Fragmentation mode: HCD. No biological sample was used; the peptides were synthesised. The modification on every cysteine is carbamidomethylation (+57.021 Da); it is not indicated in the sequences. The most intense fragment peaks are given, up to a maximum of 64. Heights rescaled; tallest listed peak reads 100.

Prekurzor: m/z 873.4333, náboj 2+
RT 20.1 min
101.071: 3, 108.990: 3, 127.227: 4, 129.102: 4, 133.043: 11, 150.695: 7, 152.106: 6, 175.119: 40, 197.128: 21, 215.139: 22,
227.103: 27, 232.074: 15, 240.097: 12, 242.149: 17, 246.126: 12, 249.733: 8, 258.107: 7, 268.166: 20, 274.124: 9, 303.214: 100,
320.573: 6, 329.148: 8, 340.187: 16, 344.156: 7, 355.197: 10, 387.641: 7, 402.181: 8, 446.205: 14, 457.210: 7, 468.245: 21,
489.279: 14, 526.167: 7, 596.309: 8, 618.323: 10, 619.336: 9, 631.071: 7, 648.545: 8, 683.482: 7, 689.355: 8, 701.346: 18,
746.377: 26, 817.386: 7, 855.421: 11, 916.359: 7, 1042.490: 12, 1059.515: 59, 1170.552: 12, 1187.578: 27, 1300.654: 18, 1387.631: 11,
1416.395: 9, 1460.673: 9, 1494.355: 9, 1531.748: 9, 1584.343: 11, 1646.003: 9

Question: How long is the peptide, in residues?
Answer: 16 residues in total.

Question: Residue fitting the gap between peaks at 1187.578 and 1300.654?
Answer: The separation is 113.076, consistent with leucine or isoleucine (L/I) at residue mass 113.084.

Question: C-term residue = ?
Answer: Arginine, i.e. R.

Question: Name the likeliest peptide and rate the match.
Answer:
#1 LTACLQGQQGAEADKR - 0.99

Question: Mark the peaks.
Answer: y1 +R (175.119), y2 +K (303.214), y4 +AD (489.279), y5 +E (618.323), y6 +A (689.355), y7 +G (746.377), y10 +GQQ (1059.515), y11 +Q (1187.578), y12 +L (1300.654), y13 +C (1460.673), y14 +A (1531.748), b2 +LT (215.139), b4 +AC (446.205), y10-NH3 (1042.490), y11-NH3 (1170.552), b2-H2O (197.128), b3-H2O (268.166), internal AC (232.074), internal GAE-H2O (240.097), internal LQ (242.149), internal CL-CO (246.126), internal GAE (258.107), internal CL (274.124), internal GAEA (329.148), internal CLQ (402.181), immonium Q (101.071), immonium C(cam) (133.043)

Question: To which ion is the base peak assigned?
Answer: m/z 303.214 corresponds to y2, i.e. the last 2 residues (KR), charge 1+.

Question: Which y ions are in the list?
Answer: y1, y2, y4, y5, y6, y7, y10, y11, y12, y13 and y14.

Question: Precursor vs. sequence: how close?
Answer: A theoretical m/z of 873.4336 puts the error at -0.3 ppm.